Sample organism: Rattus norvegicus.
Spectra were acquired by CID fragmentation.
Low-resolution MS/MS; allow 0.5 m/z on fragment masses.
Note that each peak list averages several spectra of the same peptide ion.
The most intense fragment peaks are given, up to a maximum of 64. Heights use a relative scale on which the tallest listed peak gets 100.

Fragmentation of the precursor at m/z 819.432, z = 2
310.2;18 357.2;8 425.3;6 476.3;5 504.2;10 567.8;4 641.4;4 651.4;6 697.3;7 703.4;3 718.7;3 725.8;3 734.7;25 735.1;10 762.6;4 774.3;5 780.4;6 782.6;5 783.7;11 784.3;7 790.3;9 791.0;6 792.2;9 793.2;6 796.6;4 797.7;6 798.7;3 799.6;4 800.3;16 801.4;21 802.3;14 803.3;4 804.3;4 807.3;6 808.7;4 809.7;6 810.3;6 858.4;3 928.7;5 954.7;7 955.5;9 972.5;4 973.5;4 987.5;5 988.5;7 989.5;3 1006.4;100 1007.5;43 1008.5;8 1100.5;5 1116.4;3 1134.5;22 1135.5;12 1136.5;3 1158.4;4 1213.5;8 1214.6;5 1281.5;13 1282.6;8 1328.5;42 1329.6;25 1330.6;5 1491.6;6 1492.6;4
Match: GLWFKPEELIDYK
P(correct): 0.99
Competing matches: -
Molecular formula: C80H116N16O21 | Theoretical neutral mass: 1636.8501 Da | Share of listed intensity explained: 64% | Bonds covered: 11 of 12 | From protein: Nucleoside diphosphate kinase B (Nme2, P19804) | Location: 131-143 | Taxon: Rattus norvegicus | Residues the ladder does not order: P6-E7
Ions assigned: 1006.4 is y8+; 1007.5 is y8+ 13C; 1328.5 is b11+; 1329.6 is b11+ 13C; 734.7 is y11++; 1134.5 is y9+; 310.2 is y2+; 1281.5 is y10+; 1135.5 is y9+ 13C; 504.2 is b4+; 1213.5 is b10+; 357.2 is b3+; 1282.6 is y10+ 13C; 988.5 is y8-H2O+; 780.4 is y6+; 651.4 is y5+; 791.0 is y12++; 425.3 is y3+; 1491.6 is b12+; 810.3 is precursor-H2O++; 987.5 is b8+; 476.3 is a4+; 1214.6 is b10+ 13C; 1100.5 is b9+; 1492.6 is b12+ 13C; 641.4 is y10++; 567.8 is y9++; 1116.4 is y9-H2O+; 858.4 is b7+